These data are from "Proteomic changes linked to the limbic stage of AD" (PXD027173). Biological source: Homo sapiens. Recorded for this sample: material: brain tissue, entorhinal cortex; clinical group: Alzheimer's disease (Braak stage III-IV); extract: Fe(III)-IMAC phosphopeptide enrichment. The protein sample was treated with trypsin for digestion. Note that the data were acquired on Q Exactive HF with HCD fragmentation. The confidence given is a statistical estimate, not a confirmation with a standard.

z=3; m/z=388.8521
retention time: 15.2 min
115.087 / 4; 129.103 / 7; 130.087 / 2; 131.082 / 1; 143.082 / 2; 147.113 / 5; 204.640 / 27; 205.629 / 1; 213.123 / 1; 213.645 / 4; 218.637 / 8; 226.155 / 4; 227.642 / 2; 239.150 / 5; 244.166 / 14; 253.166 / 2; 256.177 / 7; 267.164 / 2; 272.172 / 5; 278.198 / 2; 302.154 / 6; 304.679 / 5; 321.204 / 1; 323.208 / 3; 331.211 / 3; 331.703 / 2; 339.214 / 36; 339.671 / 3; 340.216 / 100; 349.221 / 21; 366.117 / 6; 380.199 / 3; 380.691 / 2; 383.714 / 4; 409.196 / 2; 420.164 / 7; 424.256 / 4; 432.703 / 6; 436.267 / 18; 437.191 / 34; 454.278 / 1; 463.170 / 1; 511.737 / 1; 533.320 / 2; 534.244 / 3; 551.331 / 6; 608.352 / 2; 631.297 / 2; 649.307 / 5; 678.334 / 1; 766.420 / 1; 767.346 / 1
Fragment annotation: a2 at 115.087; b2 at 143.082; y2 at 272.172; y7-98^2+ at 383.714; y7^2+ at 432.703; y9^2+ at 511.737; y7-98 at 766.420; y6 at 767.346
ID: AASAPAKES(+79.97)PR
Conf.: fairly confident
PTMs: phosphorylation on S9
Formula: C45H78N15O19P
Precursor error: +0.7 ppm
Explained intensity: 6%
Backbone bonds with an ion: 4 of 10
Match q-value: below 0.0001
Species: Homo sapiens
Residues the ladder does not order: S3-A4, A6-S9, P10-R11